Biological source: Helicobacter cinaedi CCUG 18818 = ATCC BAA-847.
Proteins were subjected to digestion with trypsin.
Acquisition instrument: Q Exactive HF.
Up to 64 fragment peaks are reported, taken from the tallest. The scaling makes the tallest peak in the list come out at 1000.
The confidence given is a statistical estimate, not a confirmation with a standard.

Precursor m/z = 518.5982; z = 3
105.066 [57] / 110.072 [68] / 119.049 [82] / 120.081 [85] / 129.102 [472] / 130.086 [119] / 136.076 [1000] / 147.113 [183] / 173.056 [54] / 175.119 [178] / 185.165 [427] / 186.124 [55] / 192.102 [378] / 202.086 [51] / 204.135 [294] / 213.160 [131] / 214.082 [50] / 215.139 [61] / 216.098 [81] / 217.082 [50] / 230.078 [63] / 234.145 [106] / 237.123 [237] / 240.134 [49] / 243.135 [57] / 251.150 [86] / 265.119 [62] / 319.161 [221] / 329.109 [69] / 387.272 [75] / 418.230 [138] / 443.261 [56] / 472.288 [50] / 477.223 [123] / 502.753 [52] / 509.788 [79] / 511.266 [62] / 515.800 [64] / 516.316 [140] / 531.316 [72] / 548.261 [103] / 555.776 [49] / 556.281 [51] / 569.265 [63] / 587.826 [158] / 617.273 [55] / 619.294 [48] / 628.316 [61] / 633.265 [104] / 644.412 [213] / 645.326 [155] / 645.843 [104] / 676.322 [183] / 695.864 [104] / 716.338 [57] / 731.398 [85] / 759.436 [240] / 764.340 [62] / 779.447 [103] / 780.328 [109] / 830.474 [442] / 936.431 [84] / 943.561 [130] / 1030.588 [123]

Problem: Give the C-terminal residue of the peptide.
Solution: R, arginine.

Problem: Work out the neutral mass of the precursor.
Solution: A neutral mass of 1552.773 Da follows from (m/z − 1.00728) × 3.

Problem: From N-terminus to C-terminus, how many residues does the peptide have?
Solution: It contains 14 residues.

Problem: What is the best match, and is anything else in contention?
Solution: YTDGSSLADKELVR (0.99)

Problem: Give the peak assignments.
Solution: y1 (175.119); y3 (387.272); y4 (516.316); y5 (644.412); y6 (759.436); y7 (830.474); y8 (943.561); y8^2+ (472.288); y9 (1030.588); y9^2+ (515.800); y11^2+ (587.826); y13^2+ (695.864); b2 (265.119); a2 (237.123); imm Y (136.076)
Probably co-isolated: VM[Oxidation]RDDFVGAAGMNR, 3+, precursor 518.91. Ions: y4 (477.223); y5 (548.261); b5 (633.265); y7 (676.322); b8 (936.431)